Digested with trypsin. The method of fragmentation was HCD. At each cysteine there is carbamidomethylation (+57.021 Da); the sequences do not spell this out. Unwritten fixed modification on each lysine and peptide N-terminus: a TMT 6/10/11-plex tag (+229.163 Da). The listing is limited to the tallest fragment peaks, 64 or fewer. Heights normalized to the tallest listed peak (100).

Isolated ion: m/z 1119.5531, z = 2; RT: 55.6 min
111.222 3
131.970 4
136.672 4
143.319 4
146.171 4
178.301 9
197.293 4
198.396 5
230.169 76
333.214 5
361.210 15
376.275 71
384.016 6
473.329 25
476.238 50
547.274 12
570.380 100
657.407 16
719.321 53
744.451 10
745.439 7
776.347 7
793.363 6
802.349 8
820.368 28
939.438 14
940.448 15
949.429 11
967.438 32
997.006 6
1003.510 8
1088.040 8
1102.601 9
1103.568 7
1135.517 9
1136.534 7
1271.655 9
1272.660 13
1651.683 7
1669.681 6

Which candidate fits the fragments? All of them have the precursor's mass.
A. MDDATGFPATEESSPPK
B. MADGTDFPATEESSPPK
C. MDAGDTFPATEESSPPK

C, MDAGDTFPATEESSPPK. Count the b and y ions that match: 13 for A, 13 for B and 15 for C.

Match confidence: 0.99
Ions assigned:
ion	m/z
y3	570.380
intact tag	230.169
y1	376.275
b5	719.321
b2	476.238
b7	967.438
b6	820.368
y2	473.329
y4	657.407
b1	361.210
y16++	939.438
y10 iso1	1272.660
b3	547.274
b7-H2O	949.429
y5	744.451
y10	1271.655
b9	1135.517
b6-H2O	802.349
y8	1103.568
a1	333.214